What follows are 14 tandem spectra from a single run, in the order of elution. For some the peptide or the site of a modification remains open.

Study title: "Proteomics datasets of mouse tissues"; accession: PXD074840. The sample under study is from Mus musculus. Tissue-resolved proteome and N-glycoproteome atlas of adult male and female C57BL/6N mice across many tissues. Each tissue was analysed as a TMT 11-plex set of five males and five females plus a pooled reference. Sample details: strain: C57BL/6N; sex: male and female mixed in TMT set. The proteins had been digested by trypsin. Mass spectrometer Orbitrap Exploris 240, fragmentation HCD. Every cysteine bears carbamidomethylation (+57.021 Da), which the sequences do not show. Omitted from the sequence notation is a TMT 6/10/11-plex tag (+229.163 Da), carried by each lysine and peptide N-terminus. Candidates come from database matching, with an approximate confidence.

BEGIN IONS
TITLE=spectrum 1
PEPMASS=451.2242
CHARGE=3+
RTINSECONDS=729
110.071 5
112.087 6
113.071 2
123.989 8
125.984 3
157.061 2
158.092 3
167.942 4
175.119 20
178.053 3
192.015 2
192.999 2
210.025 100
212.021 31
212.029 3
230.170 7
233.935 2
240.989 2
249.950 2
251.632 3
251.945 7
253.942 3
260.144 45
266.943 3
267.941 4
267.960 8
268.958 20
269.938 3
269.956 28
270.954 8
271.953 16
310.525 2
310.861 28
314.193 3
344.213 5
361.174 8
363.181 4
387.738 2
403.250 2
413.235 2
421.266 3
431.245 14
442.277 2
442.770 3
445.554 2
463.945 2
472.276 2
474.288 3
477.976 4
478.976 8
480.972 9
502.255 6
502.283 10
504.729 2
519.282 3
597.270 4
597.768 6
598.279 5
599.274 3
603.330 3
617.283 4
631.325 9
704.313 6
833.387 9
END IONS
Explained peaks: y1 at 175.119, y4 at 519.282, y4++ at 260.144, y6++ at 361.174, y9++ at 504.729, b1 at 344.213, b2 at 431.245, b3 at 502.283, b4 at 631.325, b6 at 833.387, y1-NH3 at 158.092, y2-NH3 at 314.193, y4-NH3 at 502.255, y4-NH3++ at 251.632, y5-NH3 at 617.283, y6-NH3 at 704.313, b2-H2O at 413.235, a2 at 403.250, a3 at 474.288, a4 at 603.330, imm(R-NH3) at 112.087, cleaved tag at 230.170
Sequence: NSAESDGMRR - 99%
Mods: only the fixed ones
Mass error: -0.4 ppm
Observed mass: 1350.651 Da
Order not fixed by the main ion series: S5-D6, G7-R9

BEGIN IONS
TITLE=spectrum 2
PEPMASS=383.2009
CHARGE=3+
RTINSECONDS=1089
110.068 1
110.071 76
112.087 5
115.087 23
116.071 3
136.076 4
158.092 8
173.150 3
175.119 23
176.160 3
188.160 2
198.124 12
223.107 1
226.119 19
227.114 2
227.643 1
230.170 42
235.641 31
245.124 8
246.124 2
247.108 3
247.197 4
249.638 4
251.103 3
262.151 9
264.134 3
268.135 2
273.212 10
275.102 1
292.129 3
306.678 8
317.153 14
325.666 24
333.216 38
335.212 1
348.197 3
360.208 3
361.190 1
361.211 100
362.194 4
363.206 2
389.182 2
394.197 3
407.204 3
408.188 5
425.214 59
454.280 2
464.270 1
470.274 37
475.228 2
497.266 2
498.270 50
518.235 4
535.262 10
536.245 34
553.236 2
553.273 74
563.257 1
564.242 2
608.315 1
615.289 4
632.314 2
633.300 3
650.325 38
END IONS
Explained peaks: y1 at 175.119, y2 at 262.151, y3 at 425.214, y4 at 553.273, y5 at 650.325, y5++ at 325.666, y6++ at 394.197, b1 at 361.211, b2 at 498.270, b2++ at 249.638, b4++ at 362.194, y1-NH3 at 158.092, y2-NH3 at 245.124, y3-H2O at 407.204, y3-NH3 at 408.188, y4-H2O at 535.262, y4-NH3 at 536.245, y4-H2O++ at 268.135, y5-H2O at 632.314, y5-NH3 at 633.300, y5-NH3++ at 317.153, a1 at 333.216, a2 at 470.274, int PQ-CO at 198.124, int YS-CO at 223.107, int PQ at 226.119, int YS at 251.103, int QY-CO at 264.134, int QY at 292.129, int PQY at 389.182, imm(H) at 110.071, imm(R-NH3) at 112.087, imm(Y) at 136.076, cleaved tag at 230.170
Sequence: MHPQYSR - 99%
Mods: only the fixed ones
Mass error: +0.1 ppm
Observed mass: 1146.581 Da
Order not fixed by the main ion series: none

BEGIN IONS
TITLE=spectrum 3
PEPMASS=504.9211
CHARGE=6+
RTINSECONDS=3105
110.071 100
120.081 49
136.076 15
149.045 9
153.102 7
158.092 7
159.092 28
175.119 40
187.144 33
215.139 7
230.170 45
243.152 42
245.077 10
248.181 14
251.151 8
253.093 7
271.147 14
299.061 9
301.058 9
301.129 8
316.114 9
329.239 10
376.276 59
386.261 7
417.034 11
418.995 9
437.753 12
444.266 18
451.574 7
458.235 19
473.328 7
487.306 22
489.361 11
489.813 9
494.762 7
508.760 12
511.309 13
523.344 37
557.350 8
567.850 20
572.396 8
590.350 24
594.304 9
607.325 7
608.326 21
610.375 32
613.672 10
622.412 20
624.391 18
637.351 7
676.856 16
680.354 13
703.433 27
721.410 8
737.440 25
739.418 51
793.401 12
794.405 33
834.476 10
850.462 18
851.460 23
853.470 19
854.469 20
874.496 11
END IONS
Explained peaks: y1 at 376.276, y2 at 523.344, y3 at 622.412, y4 at 737.440, y5 at 874.496, y5++ at 437.753, y8++ at 608.326, y9++ at 676.856, y9+++ at 451.574, y13+++ at 594.304, b2++ at 251.151, b5++ at 458.235, b6++ at 508.760, int DEA at 316.114, imm(H) at 110.071, imm(F) at 120.081, imm(W) at 159.092, cleaved tag at 230.170
Sequence: DRWNNTPMDEALHFGHHDVFK - 99%
Mods: only the fixed ones
Mass error: -1.2 ppm
Observed mass: 3023.483 Da
Order not fixed by the main ion series: D1-R2, W3-N5, P7-M8, D9-L12, F14-H16

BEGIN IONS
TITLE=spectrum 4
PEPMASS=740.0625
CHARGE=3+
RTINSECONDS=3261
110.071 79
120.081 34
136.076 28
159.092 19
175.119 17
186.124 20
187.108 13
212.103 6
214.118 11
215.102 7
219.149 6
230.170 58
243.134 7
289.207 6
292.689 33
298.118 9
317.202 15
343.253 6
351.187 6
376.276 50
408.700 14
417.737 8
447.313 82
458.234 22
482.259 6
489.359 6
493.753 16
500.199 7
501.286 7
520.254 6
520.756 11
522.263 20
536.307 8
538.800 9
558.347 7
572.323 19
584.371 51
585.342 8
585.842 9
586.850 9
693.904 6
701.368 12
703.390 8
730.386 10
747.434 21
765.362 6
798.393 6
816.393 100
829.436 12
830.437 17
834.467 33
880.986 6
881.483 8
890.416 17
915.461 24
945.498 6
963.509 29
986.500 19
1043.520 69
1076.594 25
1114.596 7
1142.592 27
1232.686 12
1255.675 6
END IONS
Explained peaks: y1 at 376.276, y2 at 447.313, y3 at 584.371, y3++ at 292.689, y4 at 747.434, y5 at 834.467, y5++ at 417.737, y6 at 963.509, y6++ at 482.259, y7 at 1076.594, y7++ at 538.800, y9 at 1232.686, b1 at 317.202, b3 at 501.286, b4 at 572.323, b5 at 701.368, b6 at 816.393, b7 at 915.461, b8 at 986.500, b9 at 1043.520, b10 at 1142.592, b11 at 1255.675, y6-H2O at 945.498, a1 at 289.207, a10 at 1114.596, int DV-CO at 187.108, int DV at 215.102, int LE at 243.134, int PSAED at 500.199, imm(H) at 110.071, imm(Y) at 136.076, cleaved tag at 230.170
Sequence: SPSAEDVAGVLESYHAK - 99%
Mods: only the fixed ones
Mass error: -1.2 ppm
Observed mass: 2217.166 Da
Order not fixed by the main ion series: P2-S3

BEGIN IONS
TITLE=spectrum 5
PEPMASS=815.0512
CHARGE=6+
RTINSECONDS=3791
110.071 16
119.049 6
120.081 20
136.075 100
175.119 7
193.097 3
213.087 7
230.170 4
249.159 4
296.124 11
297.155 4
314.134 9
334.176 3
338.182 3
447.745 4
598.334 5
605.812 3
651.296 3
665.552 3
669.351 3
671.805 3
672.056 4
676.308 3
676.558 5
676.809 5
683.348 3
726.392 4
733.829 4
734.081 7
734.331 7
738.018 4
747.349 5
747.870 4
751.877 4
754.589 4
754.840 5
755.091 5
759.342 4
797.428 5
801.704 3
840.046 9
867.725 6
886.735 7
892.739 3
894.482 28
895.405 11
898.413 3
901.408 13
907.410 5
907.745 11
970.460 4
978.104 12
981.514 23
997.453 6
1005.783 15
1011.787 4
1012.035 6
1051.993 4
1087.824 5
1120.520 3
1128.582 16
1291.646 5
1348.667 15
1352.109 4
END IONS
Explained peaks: y1 at 175.119, y2 at 338.182, y4 at 598.334, y5 at 726.392, y6 at 797.428, y7 at 894.482, y7++ at 447.745, y8 at 981.514, y9 at 1128.582, y10 at 1291.646, y11 at 1348.667, b9++ at 683.348, b10++ at 751.877, b15++ at 970.460, b16++ at 1051.993, b17++ at 1120.520, b17+++ at 747.349, b18+++ at 801.704, b19+++ at 840.046, b21+++ at 907.410, b23+++ at 978.104, b24+++ at 1011.787, b26+++ at 1087.824, b8-H2O++ at 605.812, int PD at 213.087, int TPD-H2O at 296.124, int PAQ at 297.155, int TPD at 314.134, int YLG at 334.176, imm(H) at 110.071, imm(F) at 120.081, imm(Y) at 136.075, cleaved tag at 230.170, b21+++ iso1 at 907.745
Sequence: LEHTHFFSHHGEGGHYHYDTTPDTVEYLGYFSPAQFLYR - 99%
Mods: only the fixed ones
Mass error: +0.2 ppm
Observed mass: 4884.264 Da
Order not fixed by the main ion series: L1-H9, G11-H15, P22-D23, V25-E26, Y27-L28, F36-L37

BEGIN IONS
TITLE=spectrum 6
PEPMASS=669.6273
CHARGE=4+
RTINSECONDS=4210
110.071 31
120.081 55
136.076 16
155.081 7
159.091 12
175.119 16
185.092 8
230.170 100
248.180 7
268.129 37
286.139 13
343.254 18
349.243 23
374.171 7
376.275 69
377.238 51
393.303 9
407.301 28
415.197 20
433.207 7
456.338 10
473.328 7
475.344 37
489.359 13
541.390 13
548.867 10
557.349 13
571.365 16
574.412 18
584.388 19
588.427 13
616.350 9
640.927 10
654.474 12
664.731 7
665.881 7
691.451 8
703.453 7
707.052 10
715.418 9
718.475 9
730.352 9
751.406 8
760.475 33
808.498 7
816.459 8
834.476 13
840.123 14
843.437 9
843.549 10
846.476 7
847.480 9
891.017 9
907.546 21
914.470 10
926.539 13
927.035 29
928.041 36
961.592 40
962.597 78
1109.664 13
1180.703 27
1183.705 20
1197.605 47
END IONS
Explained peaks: y1 at 376.275, y9++ at 665.881, y15+++ at 707.052, b1 at 343.254, b3 at 557.349, imm(F) at 120.081, cleaved tag at 230.170
Sequence: LVDLERDFQSLQQNVERK - 90%
Mods: only the fixed ones
Mass error: -0.3 ppm
Observed mass: 2674.480 Da
Order not fixed by the main ion series: V2-D3, L4-Q9, S10-R17

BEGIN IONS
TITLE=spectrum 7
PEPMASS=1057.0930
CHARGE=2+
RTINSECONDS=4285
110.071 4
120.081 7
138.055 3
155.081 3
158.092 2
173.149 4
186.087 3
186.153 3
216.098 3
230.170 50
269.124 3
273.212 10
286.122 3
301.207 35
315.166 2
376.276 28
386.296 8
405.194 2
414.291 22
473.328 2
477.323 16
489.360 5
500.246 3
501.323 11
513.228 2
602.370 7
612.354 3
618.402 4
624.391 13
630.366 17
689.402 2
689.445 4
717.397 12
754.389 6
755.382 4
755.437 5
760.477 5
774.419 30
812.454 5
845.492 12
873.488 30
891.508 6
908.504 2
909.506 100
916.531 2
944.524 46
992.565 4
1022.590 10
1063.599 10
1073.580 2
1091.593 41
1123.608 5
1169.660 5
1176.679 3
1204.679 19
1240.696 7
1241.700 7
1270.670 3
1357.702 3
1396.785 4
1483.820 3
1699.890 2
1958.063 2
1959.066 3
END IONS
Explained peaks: y1 at 376.276, y2 at 477.323, y3 at 624.391, y4 at 755.437, y5 at 812.454, y6 at 909.506, y7 at 1022.590, y8 at 1169.660, y9 at 1240.696, y11 at 1396.785, y12 at 1483.820, y14 at 1699.890, b1 at 301.207, b2 at 414.291, b3 at 501.323, b4 at 630.366, b5 at 717.397, b6 at 774.419, b7 at 873.488, b8 at 944.524, b9 at 1091.593, b10 at 1204.679, b4-H2O at 612.354, b9-H2O at 1073.580, a1 at 273.212, a2 at 386.296, a3 at 473.328, a4 at 602.370, a5 at 689.402, a7 at 845.492, a8 at 916.531, a9 at 1063.599, a10 at 1176.679, int PG at 155.081, int PGM at 286.122, int SGVA at 315.166, imm(F) at 120.081, cleaved tag at 230.170, y9 iso1 at 1241.700
Sequence: AISESGVAFIPGMFTK - 99%
Mods: only the fixed ones
Mass error: +0.9 ppm
Observed mass: 2112.171 Da
Order not fixed by the main ion series: none

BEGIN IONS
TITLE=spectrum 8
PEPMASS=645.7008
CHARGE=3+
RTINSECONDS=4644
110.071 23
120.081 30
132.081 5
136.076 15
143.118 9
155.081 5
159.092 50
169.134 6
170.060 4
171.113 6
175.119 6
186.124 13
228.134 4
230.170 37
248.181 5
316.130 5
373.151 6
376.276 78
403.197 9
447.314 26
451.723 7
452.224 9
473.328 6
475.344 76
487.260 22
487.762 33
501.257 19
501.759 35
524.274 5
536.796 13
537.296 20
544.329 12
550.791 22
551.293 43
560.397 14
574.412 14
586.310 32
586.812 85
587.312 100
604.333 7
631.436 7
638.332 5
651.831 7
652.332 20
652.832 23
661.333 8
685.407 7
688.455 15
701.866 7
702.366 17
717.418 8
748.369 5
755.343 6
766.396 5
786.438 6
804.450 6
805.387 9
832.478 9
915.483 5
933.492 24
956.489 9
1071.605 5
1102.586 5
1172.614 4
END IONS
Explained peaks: y1 at 376.276, y2 at 447.314, y3 at 560.397, y4 at 631.436, b4 at 604.333, b5 at 717.418, b6 at 804.450, b7 at 933.492, b6-H2O at 786.438, b7-H2O at 915.483, cleaved tag at 230.170
Sequence: GMVSLSEIEEALAK - 99%
Mods: only the fixed ones
Mass error: +0.3 ppm
Observed mass: 1934.081 Da
Order not fixed by the main ion series: G1-S4, I8-E10
Apparently also in the isolation window: YMHSGPVVAMVWEGLNVVK/4 at m/z 644.36, with y2 at 475.344, b2 at 524.274, y3 at 574.412, b3 at 661.333, y4 at 688.455, b4 at 748.369, b5 at 805.387

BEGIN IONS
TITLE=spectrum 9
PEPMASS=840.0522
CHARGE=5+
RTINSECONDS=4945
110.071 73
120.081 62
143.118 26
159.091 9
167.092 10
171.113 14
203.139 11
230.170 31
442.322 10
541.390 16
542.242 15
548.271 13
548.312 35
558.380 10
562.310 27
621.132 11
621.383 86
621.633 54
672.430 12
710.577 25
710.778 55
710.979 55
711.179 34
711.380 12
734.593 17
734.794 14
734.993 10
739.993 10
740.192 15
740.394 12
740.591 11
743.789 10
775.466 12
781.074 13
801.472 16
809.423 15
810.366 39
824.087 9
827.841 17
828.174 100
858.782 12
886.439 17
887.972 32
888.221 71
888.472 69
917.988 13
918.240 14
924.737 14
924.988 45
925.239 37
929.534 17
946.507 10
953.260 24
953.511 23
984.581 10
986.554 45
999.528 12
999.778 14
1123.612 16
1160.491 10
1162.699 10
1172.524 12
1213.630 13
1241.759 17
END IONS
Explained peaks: y2 at 203.139, b2 at 442.322, b3 at 541.390, b4 at 672.430, b5 at 801.472, b7 at 929.534, b8 at 986.554, b9 at 1123.612, b9++ at 562.310, b14++ at 886.439, b17+++ at 781.074, b18+++ at 824.087, imm(H) at 110.071, imm(F) at 120.081, imm(W) at 159.091, cleaved tag at 230.170
Sequence: VLVMEGAGHPCYLDKPDEWHKGLLDFLQGLA - 90%
Mods: only the fixed ones
Mass error: +0.9 ppm
Observed mass: 4195.225 Da
Order not fixed by the main ion series: V1-L2, G6-A7, P10-D14, K15-D17, W19-G29, L30-A31

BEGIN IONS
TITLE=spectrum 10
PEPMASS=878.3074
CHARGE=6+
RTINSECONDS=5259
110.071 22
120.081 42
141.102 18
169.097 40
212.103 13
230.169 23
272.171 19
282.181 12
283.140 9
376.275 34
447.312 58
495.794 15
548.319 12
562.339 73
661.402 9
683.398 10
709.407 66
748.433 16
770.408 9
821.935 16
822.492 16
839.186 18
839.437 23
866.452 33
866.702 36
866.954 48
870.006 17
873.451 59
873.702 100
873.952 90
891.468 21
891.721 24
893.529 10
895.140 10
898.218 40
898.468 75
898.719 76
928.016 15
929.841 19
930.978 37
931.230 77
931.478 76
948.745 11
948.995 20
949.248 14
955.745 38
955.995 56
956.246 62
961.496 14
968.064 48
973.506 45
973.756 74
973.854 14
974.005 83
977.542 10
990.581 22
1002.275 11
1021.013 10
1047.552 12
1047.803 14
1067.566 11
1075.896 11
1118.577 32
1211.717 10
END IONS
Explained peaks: y1 at 376.275, y2 at 447.312, y3 at 562.339, y4 at 709.407, y5 at 822.492, y6 at 893.529, y7 at 990.581, y7++ at 495.794, b13++ at 1021.013, b17+++ at 895.140, b23+++ at 1118.577, imm(H) at 110.071, imm(F) at 120.081, cleaved tag at 230.169
Sequence: QYQAAYEQELKDDLKGDLSGHFEHVMVALVTAPALFDAK - 90%
Mods: only the fixed ones
Mass error: -0.6 ppm
Observed mass: 5263.801 Da
Order not fixed by the main ion series: Q1-D13, L14-D17, L18-E23, H24-A32

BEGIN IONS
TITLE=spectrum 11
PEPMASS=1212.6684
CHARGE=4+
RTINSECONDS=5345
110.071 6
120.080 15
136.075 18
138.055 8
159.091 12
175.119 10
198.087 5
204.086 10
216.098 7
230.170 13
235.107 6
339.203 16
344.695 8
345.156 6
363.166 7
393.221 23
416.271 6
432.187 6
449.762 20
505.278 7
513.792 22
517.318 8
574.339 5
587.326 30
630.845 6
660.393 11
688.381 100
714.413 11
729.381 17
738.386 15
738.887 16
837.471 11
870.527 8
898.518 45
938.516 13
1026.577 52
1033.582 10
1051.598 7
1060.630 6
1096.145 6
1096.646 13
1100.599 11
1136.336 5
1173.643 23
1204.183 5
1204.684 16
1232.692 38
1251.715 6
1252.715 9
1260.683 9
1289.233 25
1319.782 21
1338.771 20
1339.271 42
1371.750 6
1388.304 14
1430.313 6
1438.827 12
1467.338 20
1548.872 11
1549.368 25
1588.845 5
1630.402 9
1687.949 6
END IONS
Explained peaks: y1 at 175.119, y6 at 714.413, y9 at 1319.782, y9++ at 660.393, y15++ at 1060.630, y16++ at 1096.145, y18++ at 1204.183, y19++ at 1232.692, y20++ at 1289.233, y21++ at 1338.771, y22++ at 1388.304, y23++ at 1438.827, y24++ at 1467.338, y25++ at 1548.872, y26++ at 1630.402, b2 at 416.271, b3 at 517.318, b4 at 574.339, b5 at 688.381, b7 at 898.518, b8 at 1026.577, b9 at 1173.643, b10 at 1260.683, b13 at 1588.845, y23-NH3++ at 1430.313, a7 at 870.527, int SQ-H2O at 198.087, int SQ at 216.098, int FS at 235.107, int PLQ at 339.203, int QFS-H2O at 345.156, int QFS at 363.166, imm(F) at 120.080, imm(Y) at 136.075, cleaved tag at 230.170, y16++ iso1 at 1096.646, y21++ iso1 at 1339.271, y25++ iso1 at 1549.368
Sequence: SVTGNPLQFSQSLYYGTVVLGSEAGTAVKDKTFPSEILR - 99%
Mods: only the fixed ones
Mass error: +1.6 ppm
Observed mass: 4846.644 Da
Order not fixed by the main ion series: S1-V2, P6-L7, Q11-L13, S22-E23, G25-D30, K31-F33, P34-L38

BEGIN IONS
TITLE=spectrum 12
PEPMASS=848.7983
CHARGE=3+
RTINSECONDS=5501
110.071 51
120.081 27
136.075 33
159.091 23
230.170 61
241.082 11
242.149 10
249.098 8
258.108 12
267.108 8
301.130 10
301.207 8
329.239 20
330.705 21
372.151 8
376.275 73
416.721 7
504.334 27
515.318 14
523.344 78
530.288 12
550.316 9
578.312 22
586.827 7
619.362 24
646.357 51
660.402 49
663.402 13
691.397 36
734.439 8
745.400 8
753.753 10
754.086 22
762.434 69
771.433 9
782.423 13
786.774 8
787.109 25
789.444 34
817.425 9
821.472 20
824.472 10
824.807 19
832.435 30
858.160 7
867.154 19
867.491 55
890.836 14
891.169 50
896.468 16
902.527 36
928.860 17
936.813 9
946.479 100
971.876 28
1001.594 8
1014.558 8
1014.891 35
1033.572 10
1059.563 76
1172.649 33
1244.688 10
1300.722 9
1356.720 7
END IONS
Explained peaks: y1 at 376.275, y2 at 523.344, y3 at 660.402, y3++ at 330.705, y4 at 789.444, y5 at 902.527, y6 at 1001.594, y8 at 1244.688, b1 at 329.239, b2 at 515.318, b3 at 646.357, b4 at 832.435, b5 at 946.479, b6 at 1059.563, b7 at 1172.649, y4-H2O at 771.433, int IQ at 242.149, int EH-H2O at 249.098, int QE at 258.108, int EH at 267.108, int WN at 301.130, int QEN at 372.151, imm(H) at 110.071, imm(F) at 120.081, imm(W) at 159.091, cleaved tag at 230.170
Sequence: VWMWNLIQENVLEHFK - 99%
Mods: only the fixed ones
Mass error: -1.3 ppm
Observed mass: 2543.373 Da
Order not fixed by the main ion series: E9-N10

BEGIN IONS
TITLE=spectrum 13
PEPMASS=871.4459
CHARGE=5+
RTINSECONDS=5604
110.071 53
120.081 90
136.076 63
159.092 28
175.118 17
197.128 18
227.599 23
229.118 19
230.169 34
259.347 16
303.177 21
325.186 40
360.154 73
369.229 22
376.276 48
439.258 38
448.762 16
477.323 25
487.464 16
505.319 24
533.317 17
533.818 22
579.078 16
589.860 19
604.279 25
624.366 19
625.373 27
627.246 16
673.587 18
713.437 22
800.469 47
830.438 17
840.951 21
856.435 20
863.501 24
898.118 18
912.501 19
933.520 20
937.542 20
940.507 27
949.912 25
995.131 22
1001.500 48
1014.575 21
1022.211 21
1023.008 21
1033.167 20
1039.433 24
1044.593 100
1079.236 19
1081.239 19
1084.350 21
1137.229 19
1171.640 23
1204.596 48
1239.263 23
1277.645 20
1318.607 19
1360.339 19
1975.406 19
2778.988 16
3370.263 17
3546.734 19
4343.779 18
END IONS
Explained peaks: y1 at 175.118, y2 at 303.177, y10 at 1204.596, b4 at 624.366, b5++ at 369.229, b9++ at 533.317, b10++ at 589.860, b11++ at 625.373, b7-H2O++ at 439.258, imm(H) at 110.071, imm(F) at 120.081, imm(Y) at 136.076, cleaved tag at 230.169, b9++ iso1 at 533.818
Sequence: HSGLLSALGLALADVVHEAQEPCSLSYTPETFAQLDQR - 60%
Observed mass: 4352.193 Da

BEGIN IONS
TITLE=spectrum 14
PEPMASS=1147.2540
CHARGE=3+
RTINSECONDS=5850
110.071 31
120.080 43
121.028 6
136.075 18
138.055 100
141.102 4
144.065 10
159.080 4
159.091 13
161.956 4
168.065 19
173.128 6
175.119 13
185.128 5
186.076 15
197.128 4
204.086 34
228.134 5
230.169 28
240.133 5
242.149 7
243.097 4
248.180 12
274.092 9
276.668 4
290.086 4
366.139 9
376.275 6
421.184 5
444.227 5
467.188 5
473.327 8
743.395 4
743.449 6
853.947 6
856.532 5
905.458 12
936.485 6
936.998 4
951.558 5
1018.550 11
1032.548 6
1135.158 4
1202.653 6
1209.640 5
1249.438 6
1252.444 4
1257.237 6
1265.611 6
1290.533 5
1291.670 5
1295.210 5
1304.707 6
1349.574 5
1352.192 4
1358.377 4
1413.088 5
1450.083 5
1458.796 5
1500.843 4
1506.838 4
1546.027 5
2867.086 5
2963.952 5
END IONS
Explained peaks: y1 at 175.119, y3 at 421.184, y10 at 1032.548, y12 at 1202.653, b6 at 905.458, b7 at 1018.550, y15-NH3++ at 743.395, imm(F) at 120.080, cleaved tag at 230.169
Sequence: SVCETVLMDFDALVQAQTGLGTAAVIVMDR - 60%
Observed mass: 3438.740 Da